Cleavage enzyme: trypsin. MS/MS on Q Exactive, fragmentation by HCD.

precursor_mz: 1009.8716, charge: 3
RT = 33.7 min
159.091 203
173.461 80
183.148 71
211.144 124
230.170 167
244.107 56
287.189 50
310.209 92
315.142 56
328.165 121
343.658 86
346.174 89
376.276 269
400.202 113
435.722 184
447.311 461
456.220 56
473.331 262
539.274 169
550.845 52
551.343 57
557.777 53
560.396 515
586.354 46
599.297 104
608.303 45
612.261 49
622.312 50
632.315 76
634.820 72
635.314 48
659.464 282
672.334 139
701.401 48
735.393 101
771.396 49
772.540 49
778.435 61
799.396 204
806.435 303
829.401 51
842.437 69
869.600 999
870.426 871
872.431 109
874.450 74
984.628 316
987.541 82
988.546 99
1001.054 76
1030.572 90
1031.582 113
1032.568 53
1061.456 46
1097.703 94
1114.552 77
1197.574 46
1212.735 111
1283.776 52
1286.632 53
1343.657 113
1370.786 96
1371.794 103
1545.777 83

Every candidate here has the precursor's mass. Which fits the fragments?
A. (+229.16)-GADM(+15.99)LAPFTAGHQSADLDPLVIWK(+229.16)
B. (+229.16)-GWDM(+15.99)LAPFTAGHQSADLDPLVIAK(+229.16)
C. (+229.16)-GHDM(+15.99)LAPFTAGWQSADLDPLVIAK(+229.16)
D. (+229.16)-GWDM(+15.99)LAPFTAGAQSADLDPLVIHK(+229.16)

C = (+229.16)-GHDM(+15.99)LAPFTAGWQSADLDPLVIAK(+229.16). Count of matched b and y ions: 4 for A, 13 for B, 25 for C and 2 for D.

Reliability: 99%
Assigned peaks: y6 = 869.600 | b6 = 870.426 | y3 = 560.396 | y2 = 447.311 | y7 = 984.628 | b6-CH4SO = 806.435 | y4 = 659.464 | y1 = 376.276 | b5 = 799.396 | W immonium = 159.091 | b6^2+ = 435.722 | b3 = 539.274 | tag ion = 230.170 | b11^2+ = 672.334 | int. PL = 211.144 | int. PFT-H2O = 328.165 | b5^2+ = 400.202 | b11 = 1343.657 | y9 = 1212.735 | b9-H2O^2+ = 599.297 | y11 M+1 = 1371.794 | b5-CH4SO = 735.393 | y11 = 1370.786 | y8 = 1097.703 | int. PLV = 310.209 | int. PFT = 346.174 | b4^2+ = 343.658 | b8 = 1114.552 | b10-H2O^2+ = 634.820 | int. PL-CO = 183.148 | a6 = 842.437 | int. WQ = 315.142 | int. GW = 244.107 | b8^2+ = 557.777 | b10 = 1286.632 | y10 = 1283.776 | b13^2+ = 829.401 | b1 = 287.189 | b4-CH4SO = 622.312 | a5 = 771.396 | y5 = 772.540 | b9-H2O = 1197.574 | b9^2+ = 608.303